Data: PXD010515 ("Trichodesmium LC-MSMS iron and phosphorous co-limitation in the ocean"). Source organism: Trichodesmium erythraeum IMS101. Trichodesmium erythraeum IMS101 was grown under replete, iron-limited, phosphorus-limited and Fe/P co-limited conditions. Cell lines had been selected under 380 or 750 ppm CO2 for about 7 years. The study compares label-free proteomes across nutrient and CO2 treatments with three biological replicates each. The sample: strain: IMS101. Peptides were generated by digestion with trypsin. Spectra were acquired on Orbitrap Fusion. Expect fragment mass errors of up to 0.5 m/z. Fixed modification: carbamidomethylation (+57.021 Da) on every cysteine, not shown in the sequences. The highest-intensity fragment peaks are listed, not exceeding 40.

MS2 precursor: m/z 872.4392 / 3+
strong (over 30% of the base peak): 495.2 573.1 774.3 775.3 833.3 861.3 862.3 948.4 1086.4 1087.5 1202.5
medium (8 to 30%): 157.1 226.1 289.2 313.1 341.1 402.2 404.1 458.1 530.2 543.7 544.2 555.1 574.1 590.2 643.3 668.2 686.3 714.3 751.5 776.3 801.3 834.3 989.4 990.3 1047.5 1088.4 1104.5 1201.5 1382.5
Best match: ALPDGSTDLFVGAAVDPQSPSWSGLK
Posterior probability: 90%
PTMs: none; Intensity explained: 55%; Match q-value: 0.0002; Protein: Methylenetetrahydrofolate reductase (Tery_4692, Q10VR8); Position in protein: 145-170; Protein's organism: Trichodesmium erythraeum; Precursor neutral mass: 2614.296 Da; Residues whose order the peaks leave open: A1-A13, A14-V15, P20-S21, S23-K26
Labelled peaks:
a2 157.1
y4 404.1
y9 2+ 495.2
y10 2+ 543.7
y5 590.2
y13 2+ 686.3
y7 774.3
y7 isotope 775.3
y8 861.3
y8 isotope 862.3
y9 989.4
y9 isotope 990.3
y10 1086.4
y10 isotope 1087.5
y11 1201.5